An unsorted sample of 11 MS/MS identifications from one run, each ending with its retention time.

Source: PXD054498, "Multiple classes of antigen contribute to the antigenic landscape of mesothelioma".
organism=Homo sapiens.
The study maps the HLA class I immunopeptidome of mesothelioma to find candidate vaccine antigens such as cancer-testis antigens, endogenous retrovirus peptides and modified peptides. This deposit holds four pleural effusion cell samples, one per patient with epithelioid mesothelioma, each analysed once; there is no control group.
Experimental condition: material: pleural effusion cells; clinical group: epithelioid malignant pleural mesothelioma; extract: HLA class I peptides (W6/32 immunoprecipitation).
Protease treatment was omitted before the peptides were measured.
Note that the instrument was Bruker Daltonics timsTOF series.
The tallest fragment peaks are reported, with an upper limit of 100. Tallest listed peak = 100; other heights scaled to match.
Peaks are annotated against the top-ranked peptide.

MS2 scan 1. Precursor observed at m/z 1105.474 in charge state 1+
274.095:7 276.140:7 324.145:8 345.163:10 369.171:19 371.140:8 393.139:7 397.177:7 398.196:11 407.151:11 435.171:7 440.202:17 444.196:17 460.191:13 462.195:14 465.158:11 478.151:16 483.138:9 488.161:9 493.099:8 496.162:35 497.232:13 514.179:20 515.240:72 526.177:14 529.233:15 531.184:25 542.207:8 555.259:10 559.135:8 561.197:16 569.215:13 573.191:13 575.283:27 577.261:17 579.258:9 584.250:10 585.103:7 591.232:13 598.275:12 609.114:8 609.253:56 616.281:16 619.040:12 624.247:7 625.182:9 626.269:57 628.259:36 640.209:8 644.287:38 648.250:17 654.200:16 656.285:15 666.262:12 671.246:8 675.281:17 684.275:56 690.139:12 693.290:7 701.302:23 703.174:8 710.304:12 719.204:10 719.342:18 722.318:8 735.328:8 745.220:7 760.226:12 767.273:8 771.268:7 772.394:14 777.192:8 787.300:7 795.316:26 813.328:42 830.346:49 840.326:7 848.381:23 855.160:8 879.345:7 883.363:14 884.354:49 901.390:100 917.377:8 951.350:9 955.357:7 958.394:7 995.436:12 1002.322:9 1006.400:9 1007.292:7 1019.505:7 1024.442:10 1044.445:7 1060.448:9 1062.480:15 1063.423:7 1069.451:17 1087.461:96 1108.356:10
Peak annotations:
mz,ion
276.140,y_2 +AW
462.195,y_4 +GE
575.283,y_5 +L
719.342,y_7 +GS
848.381,y_8 +E
531.184,b_5
644.287,b_6 +L
701.302,b_7 +G
830.346,b_8 +E
901.390,b_9 +A
514.179,b_5-17
626.269,b_6-18
684.275,b_7-17
813.328,b_8-17
883.363,b_9-18
884.354,b_9-17
1087.461,precursor-18
Likeliest peptide: QEEGSLGEAW - very high, 99%
Recorded at 27.9 min

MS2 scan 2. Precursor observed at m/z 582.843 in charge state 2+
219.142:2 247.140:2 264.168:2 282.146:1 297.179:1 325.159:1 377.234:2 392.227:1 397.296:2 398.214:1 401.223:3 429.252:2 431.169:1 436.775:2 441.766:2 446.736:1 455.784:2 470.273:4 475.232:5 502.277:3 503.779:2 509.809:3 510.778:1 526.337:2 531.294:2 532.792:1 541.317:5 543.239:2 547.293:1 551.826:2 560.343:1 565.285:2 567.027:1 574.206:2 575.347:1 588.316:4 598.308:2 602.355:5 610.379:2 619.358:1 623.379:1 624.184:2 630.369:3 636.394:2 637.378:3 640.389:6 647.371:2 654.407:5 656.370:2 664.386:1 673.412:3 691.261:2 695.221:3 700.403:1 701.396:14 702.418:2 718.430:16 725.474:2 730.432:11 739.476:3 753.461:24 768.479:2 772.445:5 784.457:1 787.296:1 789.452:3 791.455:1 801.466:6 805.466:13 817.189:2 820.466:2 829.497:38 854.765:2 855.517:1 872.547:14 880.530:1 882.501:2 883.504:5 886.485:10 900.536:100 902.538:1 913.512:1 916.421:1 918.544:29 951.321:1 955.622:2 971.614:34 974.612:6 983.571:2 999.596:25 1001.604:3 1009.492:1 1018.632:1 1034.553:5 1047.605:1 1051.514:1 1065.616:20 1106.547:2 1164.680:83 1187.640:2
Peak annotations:
mz,ion
805.466,y_7
918.544,y_8 +L
1065.616,y_9 +F
247.140,b_2 +VF
630.369,b_5 +LNR
701.396,b_6 +A
829.497,b_7 +K
900.536,b_8 +A
999.596,b_9 +V
882.501,b_8-18
883.504,b_8-17
441.766,b_8-18^2
219.142,a_2
673.412,a_6
872.547,a_8
971.614,a_9
1164.680,precursor
470.273,internal NRAK
531.294,internal FLNR
Likeliest peptide: VFLNRAKAVF - very high, 99%
Recorded at 27.2 min

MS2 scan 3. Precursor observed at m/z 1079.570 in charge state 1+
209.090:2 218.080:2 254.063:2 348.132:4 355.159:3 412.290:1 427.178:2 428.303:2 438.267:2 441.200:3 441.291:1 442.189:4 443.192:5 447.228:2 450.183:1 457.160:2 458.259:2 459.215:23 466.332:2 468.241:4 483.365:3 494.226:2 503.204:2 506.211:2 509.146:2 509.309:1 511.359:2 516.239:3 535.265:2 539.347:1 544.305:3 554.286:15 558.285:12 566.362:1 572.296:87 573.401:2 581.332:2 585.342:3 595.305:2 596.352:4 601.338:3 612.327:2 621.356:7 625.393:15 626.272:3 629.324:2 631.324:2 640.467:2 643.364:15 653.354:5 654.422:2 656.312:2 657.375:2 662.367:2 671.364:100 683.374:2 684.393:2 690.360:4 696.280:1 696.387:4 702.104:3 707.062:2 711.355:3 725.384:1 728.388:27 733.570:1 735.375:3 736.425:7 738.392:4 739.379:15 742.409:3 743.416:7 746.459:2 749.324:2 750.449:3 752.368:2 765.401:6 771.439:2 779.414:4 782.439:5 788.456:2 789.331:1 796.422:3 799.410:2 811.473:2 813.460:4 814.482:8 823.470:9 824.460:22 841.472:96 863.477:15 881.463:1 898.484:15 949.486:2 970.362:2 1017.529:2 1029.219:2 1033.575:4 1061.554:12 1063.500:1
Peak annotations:
mz,ion
621.356,y_6
863.477,y_8 +NK
459.215,b_4
572.296,b_5 +I
671.364,b_6 +V
728.388,b_7 +G
841.472,b_8 +I
898.484,b_9 +G
554.286,b_5-18
653.354,b_6-18
711.355,b_7-17
823.470,b_8-18
824.460,b_8-17
881.463,b_9-17
544.305,a_5
643.364,a_6
1061.554,precursor-18
Likeliest peptide: SENKIVGIGY - very high, 99%
Recorded at 23.1 min

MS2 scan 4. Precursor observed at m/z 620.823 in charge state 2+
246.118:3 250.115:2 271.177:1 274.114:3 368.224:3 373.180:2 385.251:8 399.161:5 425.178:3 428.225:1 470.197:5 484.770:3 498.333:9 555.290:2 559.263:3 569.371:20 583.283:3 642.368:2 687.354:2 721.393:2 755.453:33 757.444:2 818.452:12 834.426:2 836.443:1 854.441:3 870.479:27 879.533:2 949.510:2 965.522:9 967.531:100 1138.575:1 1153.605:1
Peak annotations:
mz,ion
385.251,y_3 +PRL
498.333,y_4 +L
569.371,y_5 +A
755.453,y_6 +W
870.479,y_7 +D
967.531,y_8 +P
1153.605,y_9 +W
274.114,b_2 +SW
555.290,b_9^2
271.177,y_2-17
368.224,y_3-17
949.510,y_8-18
246.118,a_2
399.161,internal WPD
470.197,internal PDWA
583.283,internal PDWAL
Likeliest peptide: SWPDWALPRL - very high, 99%
Probable second peptide in the scan: NYFPFQWKL (2+, m/z 621.82): b_3 425.178, y_5 721.393, y_6 818.452, y_7 965.522
Recorded at 53.9 min

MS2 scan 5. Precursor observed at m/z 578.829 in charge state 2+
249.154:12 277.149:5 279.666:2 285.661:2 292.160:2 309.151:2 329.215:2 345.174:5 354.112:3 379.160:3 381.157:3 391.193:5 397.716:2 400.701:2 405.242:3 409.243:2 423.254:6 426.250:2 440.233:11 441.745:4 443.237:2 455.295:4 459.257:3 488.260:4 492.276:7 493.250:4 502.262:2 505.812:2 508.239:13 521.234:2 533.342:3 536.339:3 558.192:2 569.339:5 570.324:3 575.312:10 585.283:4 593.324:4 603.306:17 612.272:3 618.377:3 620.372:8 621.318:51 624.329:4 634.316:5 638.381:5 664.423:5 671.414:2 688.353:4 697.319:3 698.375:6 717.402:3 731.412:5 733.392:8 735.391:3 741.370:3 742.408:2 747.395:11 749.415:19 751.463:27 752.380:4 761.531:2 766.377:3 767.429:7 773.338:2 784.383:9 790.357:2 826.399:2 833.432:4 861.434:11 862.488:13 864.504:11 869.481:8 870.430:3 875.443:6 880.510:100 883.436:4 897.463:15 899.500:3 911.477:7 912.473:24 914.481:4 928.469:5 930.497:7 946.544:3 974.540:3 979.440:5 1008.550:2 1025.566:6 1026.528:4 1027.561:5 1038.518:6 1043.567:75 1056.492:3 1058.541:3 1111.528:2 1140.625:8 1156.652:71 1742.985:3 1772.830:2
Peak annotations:
mz,ion
423.254,y_3 +YKI
536.339,y_4 +L
664.423,y_5 +K
751.463,y_6 +S
880.510,y_7 +E
1043.567,y_8 +Y
277.149,b_2 +LY
621.318,b_5 +ESK
897.463,b_7 +LY
1025.566,b_8 +K
405.242,y_3-18
862.488,y_7-18
1026.528,y_8-17
603.306,b_5-18
440.233,b_7-18^2
249.154,a_2
593.324,a_5
570.324,precursor-17^2
1156.652,precursor
292.160,internal YK
329.215,internal SKL
345.174,internal ESK
492.276,internal SKLY
508.239,internal YESK
533.342,internal KLYK
Likeliest peptide: LYESKLYKI - very high, 99%
Probable second peptide in the scan: VQKVDQYLY (2+, m/z 578.30): b_4 455.295, b_6 698.375, b_7 861.434, y_7 928.469
Recorded at 21.4 min

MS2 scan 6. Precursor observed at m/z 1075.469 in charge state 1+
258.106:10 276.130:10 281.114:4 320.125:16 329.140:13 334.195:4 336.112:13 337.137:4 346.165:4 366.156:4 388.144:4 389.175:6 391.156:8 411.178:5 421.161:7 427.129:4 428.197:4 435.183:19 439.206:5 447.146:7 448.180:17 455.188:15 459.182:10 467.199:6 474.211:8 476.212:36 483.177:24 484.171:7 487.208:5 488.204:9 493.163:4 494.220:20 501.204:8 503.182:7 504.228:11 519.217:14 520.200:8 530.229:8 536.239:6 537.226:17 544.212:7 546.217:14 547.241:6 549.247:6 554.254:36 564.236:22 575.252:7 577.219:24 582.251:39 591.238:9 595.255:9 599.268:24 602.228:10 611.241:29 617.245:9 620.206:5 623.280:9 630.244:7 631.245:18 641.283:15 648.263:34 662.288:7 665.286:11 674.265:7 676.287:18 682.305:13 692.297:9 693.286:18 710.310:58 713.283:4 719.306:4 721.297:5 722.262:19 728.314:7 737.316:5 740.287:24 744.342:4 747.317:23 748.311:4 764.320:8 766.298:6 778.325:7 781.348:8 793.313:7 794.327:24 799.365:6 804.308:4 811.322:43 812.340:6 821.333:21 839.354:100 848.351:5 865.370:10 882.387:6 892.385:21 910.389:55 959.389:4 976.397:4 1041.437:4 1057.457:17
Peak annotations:
mz,ion
494.220,y_4
641.283,y_5 +F
976.397,y_8 +YGD
435.183,b_4
582.251,b_5 +F
710.310,b_6 +Q
839.354,b_7 +E
910.389,b_8 +A
476.212,y_4-18
623.280,y_5-18
564.236,b_5-18
692.297,b_6-18
693.286,b_6-17
821.333,b_7-18
892.385,b_8-18
554.254,a_5
682.305,a_6
882.387,a_8
1057.457,precursor-18
320.125,internal GDF
329.140,internal QEA
336.112,internal YGD
391.156,internal DFQ
448.180,internal GDFQ
483.177,internal YGDF
520.200,internal DFQE
Likeliest peptide: VYGDFQEAF - very high, 99%
Recorded at 37.6 min

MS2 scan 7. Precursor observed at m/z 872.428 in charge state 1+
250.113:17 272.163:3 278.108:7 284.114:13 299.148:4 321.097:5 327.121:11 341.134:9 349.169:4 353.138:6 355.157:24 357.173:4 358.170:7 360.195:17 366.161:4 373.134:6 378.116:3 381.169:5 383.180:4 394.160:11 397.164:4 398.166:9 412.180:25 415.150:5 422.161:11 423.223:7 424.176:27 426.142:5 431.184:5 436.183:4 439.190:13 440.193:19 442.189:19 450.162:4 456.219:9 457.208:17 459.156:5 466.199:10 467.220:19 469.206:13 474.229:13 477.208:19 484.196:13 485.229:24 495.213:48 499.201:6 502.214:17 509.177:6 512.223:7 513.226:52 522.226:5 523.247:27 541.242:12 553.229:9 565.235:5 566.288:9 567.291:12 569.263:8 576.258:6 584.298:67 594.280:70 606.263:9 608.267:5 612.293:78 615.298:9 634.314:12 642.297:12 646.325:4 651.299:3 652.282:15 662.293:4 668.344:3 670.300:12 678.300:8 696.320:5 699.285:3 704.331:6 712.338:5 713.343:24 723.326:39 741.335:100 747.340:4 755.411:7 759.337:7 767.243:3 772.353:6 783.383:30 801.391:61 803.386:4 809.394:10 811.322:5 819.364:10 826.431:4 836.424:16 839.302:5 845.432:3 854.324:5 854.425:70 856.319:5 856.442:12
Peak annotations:
mz,ion
801.391,y_8
355.157,b_4
412.180,b_5 +G
513.226,b_6 +T
612.293,b_7 +V
741.335,b_8 +E
615.298,y_6-18
783.383,y_8-18
495.213,b_6-18
594.280,b_7-18
723.326,b_8-18
485.229,a_6
584.298,a_7
713.343,a_8
854.425,precursor-18
442.189,internal PADGT
Likeliest peptide: APADGTVEL - very high, 99%
Recorded at 22.8 min

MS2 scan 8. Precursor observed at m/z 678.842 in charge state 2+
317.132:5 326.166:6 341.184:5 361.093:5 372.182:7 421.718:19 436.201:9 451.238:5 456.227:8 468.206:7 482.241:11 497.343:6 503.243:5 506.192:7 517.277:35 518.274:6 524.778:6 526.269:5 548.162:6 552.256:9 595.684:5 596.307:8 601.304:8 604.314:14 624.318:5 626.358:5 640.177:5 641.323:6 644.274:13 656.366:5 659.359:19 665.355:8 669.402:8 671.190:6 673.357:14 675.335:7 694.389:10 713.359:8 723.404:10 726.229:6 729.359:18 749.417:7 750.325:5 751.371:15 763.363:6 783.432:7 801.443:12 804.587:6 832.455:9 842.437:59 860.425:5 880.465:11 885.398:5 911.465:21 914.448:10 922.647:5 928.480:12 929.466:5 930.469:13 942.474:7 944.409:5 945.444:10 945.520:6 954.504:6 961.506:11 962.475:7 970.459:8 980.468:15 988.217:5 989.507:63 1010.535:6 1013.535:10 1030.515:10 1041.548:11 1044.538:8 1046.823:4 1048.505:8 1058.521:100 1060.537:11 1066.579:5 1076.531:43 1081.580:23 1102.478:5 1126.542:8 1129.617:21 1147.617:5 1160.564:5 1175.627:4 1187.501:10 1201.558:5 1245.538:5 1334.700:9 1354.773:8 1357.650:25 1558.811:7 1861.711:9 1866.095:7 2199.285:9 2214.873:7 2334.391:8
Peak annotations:
mz,ion
1081.580,y_9
517.277,b_4
729.359,b_6 +PD
842.437,b_7 +I
421.718,b_7^2
989.507,b_8 +F
1076.531,b_9 +S
1175.627,b_10 +V
596.307,b_5-18
665.355,b_6-64
1058.521,b_9-18
961.506,a_8
1147.617,a_10
326.166,internal LPD
518.274,b_4 M+1
Likeliest peptide: M[Oxidation]QKLPDIFSVY - very high, 99%
Recorded at 48.2 min

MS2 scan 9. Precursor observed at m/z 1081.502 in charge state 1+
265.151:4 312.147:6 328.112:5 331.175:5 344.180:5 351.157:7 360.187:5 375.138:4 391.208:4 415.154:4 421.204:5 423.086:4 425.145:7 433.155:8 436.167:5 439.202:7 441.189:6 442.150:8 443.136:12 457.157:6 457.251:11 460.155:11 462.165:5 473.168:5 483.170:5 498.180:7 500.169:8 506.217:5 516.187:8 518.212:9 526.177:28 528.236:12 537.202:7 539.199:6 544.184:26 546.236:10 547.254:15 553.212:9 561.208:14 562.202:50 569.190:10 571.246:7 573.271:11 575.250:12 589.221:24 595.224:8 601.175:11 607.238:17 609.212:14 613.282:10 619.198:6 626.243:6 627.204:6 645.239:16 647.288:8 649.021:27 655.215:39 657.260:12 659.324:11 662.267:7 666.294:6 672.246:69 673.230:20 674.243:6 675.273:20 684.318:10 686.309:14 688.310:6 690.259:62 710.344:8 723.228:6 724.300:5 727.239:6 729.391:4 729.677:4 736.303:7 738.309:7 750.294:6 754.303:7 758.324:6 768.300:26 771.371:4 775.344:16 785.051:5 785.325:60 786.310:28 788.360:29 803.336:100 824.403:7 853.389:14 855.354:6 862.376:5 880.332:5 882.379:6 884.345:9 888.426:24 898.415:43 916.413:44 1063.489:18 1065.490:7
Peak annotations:
mz,ion
824.403,y_7
460.155,b_4
561.208,b_5 +T
690.259,b_6 +E
803.336,b_7 +L
916.413,b_8 +L
442.150,b_4-18
443.136,b_4-17
544.184,b_5-17
672.246,b_6-18
673.230,b_6-17
785.325,b_7-18
786.310,b_7-17
898.415,b_8-18
775.344,a_7
888.426,a_8
1063.489,precursor-18
344.180,internal TEL
433.155,internal ESDT
674.243,b_6-17 M+1
Likeliest peptide: QESDTELLF - very high, 99%
Recorded at 43.5 min

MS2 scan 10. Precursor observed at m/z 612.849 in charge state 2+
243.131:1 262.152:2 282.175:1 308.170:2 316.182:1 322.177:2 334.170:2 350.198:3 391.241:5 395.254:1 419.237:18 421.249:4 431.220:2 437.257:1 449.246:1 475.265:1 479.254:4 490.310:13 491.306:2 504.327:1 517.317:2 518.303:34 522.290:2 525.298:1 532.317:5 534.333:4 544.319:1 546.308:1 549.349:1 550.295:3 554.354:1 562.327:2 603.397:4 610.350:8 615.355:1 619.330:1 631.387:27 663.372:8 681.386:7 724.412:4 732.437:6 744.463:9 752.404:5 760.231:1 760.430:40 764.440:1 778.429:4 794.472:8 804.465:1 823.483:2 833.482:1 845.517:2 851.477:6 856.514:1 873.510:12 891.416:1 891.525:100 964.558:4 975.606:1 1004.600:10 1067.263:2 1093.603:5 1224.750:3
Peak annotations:
mz,ion
610.350,y_5
681.386,y_6 +A
794.472,y_7 +L
891.525,y_8 +P
1004.600,y_9 +L
334.170,b_3 +GYL
431.220,b_4 +P
544.319,b_5 +L
615.355,b_6 +A
752.404,b_7 +H
851.477,b_8 +V
964.558,b_9 +L
1093.603,b_10 +E
243.131,y_2-18
663.372,y_6-18
873.510,y_8-18
437.257,y_8-18^2
833.482,b_8-18
724.412,a_7
823.483,a_8
282.175,internal PLA
308.170,internal AHV
419.237,internal PLAH
421.249,internal LAHV
479.254,internal HVLE
518.303,internal PLAHV
631.387,internal PLAHVL
Likeliest peptide: GYLPLAHVLEL - very high, 99%
Recorded at 54.2 min

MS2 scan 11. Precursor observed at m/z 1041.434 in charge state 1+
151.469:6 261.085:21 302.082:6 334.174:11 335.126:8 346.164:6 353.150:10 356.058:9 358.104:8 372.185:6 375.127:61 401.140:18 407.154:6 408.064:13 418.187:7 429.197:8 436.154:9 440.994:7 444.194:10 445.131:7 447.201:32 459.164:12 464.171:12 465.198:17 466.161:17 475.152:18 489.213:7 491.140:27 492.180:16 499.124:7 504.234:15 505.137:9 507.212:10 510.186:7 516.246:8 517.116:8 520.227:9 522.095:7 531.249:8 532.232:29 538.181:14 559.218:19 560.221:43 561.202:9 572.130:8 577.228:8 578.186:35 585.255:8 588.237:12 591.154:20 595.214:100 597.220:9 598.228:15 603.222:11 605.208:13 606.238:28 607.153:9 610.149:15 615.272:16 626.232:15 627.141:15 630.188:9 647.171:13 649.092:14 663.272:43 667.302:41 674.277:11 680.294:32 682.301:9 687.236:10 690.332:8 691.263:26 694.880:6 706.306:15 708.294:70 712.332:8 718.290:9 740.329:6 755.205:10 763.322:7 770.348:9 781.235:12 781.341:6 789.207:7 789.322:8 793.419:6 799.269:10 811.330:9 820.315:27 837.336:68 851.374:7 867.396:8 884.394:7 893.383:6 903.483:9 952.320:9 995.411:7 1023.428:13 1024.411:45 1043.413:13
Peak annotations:
mz,ion
504.234,y_4
667.302,y_5 +Y
781.341,y_6 +N
261.085,b_2 +ME
375.127,b_3 +N
538.181,b_4 +Y
595.214,b_5 +G
708.294,b_6 +I
837.336,b_7 +E
763.322,y_6-18
578.186,b_5-17
691.263,b_6-17
820.315,b_7-17
680.294,a_6
1023.428,precursor-18
1024.411,precursor-17
334.174,internal YGI
335.126,internal NYG
407.154,internal ENY
464.171,internal ENYG
Likeliest peptide: MENYGIEW - very high, 99%
Recorded at 42.2 min